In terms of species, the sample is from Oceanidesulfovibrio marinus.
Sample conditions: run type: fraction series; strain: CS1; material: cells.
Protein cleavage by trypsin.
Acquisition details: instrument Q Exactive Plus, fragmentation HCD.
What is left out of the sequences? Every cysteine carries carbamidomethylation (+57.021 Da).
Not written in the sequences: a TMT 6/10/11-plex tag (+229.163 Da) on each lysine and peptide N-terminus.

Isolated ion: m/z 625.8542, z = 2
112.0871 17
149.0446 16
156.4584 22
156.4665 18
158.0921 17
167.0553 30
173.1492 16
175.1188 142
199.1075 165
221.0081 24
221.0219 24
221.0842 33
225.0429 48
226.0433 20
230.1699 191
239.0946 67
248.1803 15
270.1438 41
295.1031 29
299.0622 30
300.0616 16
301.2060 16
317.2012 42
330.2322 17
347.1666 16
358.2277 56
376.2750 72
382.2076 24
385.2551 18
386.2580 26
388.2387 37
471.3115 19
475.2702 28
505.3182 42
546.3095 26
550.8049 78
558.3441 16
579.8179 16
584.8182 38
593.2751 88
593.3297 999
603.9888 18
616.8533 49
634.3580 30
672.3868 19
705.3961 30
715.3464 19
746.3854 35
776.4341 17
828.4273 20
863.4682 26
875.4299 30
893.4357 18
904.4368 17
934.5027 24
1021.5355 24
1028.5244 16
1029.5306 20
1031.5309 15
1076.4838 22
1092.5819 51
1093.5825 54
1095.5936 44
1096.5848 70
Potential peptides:
1. SASAAEEK, 90%
Mass error: +1.5 ppm
Intensity explained: 20%
Cleavages seen: 7 of 7
Residues the ladder does not order: none
Marked peaks: tag ion = 230.1699; y1 = 376.2750; p-18(2+) = 616.8533; y2 = 505.3182; b1 = 317.2012; b2 = 388.2387; b6 = 746.3854; b7 = 875.4299; y4 = 705.3961; y3 = 634.3580; b3 = 475.2702; y6 = 863.4682; b4 = 546.3095; y7 = 934.5027; y5 = 776.4341